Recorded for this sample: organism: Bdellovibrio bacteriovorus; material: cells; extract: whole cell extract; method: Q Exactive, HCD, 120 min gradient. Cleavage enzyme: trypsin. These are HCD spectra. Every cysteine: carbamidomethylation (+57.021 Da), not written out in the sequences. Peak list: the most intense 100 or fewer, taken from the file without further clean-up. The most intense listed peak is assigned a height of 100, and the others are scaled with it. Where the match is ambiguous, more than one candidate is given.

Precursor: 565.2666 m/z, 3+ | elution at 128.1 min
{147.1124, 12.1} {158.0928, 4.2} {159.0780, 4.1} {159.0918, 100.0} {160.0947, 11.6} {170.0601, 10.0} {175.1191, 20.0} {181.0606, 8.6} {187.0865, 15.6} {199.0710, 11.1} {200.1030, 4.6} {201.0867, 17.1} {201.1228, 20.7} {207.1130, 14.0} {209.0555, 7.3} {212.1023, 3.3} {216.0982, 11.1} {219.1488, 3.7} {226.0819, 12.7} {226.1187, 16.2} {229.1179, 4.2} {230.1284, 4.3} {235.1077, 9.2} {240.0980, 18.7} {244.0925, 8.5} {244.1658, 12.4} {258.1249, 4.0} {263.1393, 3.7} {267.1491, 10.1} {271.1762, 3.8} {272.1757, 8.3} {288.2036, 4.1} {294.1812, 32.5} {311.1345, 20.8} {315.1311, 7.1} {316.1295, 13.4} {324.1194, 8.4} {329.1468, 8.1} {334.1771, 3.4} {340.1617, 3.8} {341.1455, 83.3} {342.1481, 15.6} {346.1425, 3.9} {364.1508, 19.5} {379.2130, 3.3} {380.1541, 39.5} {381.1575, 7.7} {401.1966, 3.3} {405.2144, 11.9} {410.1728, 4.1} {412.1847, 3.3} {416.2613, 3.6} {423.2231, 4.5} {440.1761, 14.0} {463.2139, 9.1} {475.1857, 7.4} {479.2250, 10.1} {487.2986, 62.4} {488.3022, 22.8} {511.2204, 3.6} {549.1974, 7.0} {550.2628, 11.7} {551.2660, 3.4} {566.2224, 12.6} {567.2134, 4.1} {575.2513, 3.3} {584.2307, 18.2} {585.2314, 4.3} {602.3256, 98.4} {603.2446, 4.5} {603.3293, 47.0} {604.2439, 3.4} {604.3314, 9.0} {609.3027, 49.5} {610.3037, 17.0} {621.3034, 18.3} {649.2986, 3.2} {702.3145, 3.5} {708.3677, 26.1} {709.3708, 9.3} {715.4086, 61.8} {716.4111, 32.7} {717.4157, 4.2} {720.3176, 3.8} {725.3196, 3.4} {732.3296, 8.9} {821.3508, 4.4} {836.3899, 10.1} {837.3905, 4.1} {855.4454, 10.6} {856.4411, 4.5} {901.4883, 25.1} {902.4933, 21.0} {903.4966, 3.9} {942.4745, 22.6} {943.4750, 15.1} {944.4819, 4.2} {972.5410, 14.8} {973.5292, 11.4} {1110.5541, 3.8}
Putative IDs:
1. ENPQDPASFVWEFK, secure, 99%
Elemental formula: C79H108N18O24 | Calculated mass: 1692.7784 Da | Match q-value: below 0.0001 | Source protein: Uncharacterized protein (B9G79_07050, A0A1Z3N7B5) | Organism: Bdellovibrio bacteriovorus | Neutral mass: 1692.778 Da | Order taken from the database: E1-N2, Q4-D5, P6-A7
Peak assignments:
147.11: y1 +K
294.18: y2 +F
423.22: y3 +E
609.30: y4 +W
708.37: y5 +V
855.45: y6 +F
942.47: y7 +S
1110.55: y9 +PA
244.09: b2 +EN
341.15: b3 +P
584.23: b5 +QD
405.21: y3-H2O
226.08: b2-H2O
324.12: b3-NH3
821.35: b8-H2O
216.10: a2
334.18: internal SFV
340.16: internal NPQ
412.18: internal QDPA
159.09: immonium W
160.09: immonium W M+1
342.15: b3 M+1
585.23: b5 M+1
610.30: y4 M+1
709.37: y5 M+1
856.44: y6 M+1
943.48: y7 M+1
944.48: y7 M+2
Another precursor seems to contribute: EQAEYVAWLDAQLR, 3+, precursor 564.62. Ions: y1 175.12, y2 288.20, b3 329.15, y3 416.26, y4 487.30, y5 602.33, y6 715.41, b6 720.32, y7 901.49